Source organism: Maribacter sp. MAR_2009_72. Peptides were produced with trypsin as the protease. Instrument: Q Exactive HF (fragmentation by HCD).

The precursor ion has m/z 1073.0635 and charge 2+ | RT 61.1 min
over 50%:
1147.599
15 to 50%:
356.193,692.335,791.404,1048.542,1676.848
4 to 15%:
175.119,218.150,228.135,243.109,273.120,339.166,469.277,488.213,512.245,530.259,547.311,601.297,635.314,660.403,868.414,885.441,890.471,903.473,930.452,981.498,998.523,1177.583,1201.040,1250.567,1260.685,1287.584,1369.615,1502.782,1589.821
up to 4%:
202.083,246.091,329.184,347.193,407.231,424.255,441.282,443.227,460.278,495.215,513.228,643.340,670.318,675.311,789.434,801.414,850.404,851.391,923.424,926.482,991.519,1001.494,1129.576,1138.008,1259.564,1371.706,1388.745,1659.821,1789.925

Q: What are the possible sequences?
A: LNQISSNQIPFNEISLEAK
Match confidence: almost certain

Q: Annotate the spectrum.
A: 218.150 is y2, 347.193 is y3, 460.278 is y4, 547.311 is y5, 789.434 is y7, 903.473 is y8, 1147.599 is y10, 1260.685 is y11, 1388.745 is y12, 1502.782 is y13, 1589.821 is y14, 1676.848 is y15, 1789.925 is y16, 228.135 is b2, 356.193 is b3, 469.277 is b4, 643.340 is b6, 885.441 is b8, 998.523 is b9, 329.184 is y3-H2O, 1129.576 is y10-H2O, 1371.706 is y12-NH3, 1659.821 is y15-NH3, 339.166 is b3-NH3, 868.414 is b8-NH3, 981.498 is b9-NH3, 441.282 is a4, 202.083 is SN internal, 243.109 is NQ internal, 443.227 is NQIS internal, 488.213 is PFNE internal, 601.297 is PFNEI internal